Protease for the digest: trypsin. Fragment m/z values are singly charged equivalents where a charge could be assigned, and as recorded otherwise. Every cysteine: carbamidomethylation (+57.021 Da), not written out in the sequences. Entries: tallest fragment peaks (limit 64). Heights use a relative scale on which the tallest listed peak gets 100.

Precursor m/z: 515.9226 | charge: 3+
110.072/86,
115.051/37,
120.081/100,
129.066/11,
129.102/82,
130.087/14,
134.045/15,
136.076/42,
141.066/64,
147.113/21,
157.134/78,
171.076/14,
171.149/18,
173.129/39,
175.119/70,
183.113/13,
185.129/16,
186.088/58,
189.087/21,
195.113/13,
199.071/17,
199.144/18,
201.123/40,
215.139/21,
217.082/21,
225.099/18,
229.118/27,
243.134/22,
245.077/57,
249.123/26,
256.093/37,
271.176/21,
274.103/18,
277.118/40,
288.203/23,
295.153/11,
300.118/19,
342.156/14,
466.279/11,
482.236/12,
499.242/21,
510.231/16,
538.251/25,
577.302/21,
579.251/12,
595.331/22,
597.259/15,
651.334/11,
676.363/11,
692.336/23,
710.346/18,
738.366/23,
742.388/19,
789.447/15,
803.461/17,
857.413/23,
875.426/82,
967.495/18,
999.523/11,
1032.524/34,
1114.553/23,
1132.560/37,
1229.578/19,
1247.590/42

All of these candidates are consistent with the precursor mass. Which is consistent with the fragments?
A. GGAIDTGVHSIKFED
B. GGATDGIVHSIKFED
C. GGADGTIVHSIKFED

Answer: A, GGAIDTGVHSIKFED.

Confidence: 99%
Ions assigned: 134.045 (y1) | 538.251 (y4) | 651.334 (y5) | 738.366 (y6) | 875.426 (y7) | 1132.560 (y10) | 1247.590 (y11) | 115.051 (b2) | 186.088 (b3) | 245.077 (y2-H2O) | 857.413 (y7-H2O) | 1114.553 (y10-H2O) | 1229.578 (y11-H2O) | 256.093 (internal-DTG-H2O) | 274.103 (internal-DTG) | 466.279 (internal-HSIK) | 110.072 (imm H) | 120.081 (imm F)